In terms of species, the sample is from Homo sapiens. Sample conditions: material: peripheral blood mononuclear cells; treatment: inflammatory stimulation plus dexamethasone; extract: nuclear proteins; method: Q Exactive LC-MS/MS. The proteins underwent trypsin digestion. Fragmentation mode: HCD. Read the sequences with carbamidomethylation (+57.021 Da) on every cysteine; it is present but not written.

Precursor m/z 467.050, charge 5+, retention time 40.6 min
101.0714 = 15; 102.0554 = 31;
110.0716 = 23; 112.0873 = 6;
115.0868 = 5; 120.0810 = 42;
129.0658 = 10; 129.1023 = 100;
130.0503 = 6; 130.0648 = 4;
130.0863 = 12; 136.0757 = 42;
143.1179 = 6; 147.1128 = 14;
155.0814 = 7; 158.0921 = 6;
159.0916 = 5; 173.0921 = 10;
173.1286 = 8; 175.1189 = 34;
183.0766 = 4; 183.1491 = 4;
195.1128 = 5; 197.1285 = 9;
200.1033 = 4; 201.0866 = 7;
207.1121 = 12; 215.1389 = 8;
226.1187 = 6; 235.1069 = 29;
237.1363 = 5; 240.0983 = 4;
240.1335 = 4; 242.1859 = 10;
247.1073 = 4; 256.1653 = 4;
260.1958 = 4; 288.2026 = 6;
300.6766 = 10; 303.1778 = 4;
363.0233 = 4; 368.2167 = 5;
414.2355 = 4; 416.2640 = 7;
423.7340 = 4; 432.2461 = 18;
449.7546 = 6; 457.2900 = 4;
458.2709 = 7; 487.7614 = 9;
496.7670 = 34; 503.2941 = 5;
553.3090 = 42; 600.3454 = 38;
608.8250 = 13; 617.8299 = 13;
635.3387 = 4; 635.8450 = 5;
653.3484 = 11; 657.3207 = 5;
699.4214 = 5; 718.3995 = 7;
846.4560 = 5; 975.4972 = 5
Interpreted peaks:
175.1189	y1 +R
303.1778	y2 +Q
416.2640	y3 +L
368.2167	y5(2+) +YR
432.2461	y6(2+) +Q
496.7670	y7(2+) +E
553.3090	y8(2+) +I
617.8299	y9(2+) +E
653.3484	y10(2+) +A
242.1859	b2 +LK
414.2355	b7(2+)
449.7546	b8(2+) +A
158.0921	y1-NH3
718.3995	y5-NH3
846.4560	y6-NH3
423.7340	y6-NH3(2+)
975.4972	y7-NH3
487.7614	y7-H2O(2+)
608.8250	y9-H2O(2+)
101.0714	Q immonium
102.0554	E immonium
112.0873	R-NH3 immonium
136.0757	Y immonium
Candidate peptides:
1) LKQAKEEAQAEIEQYRLQR	0.90
Modified residues: none | Formula: C100H167N31O33 | Monoisotopic mass: 2330.2343 Da | Bonds covered: 12 of 18 | Protein match: V-type proton ATPase subunit G 1 (ATP6V1G1, O75348) | Location: 33-51 | Species: Homo sapiens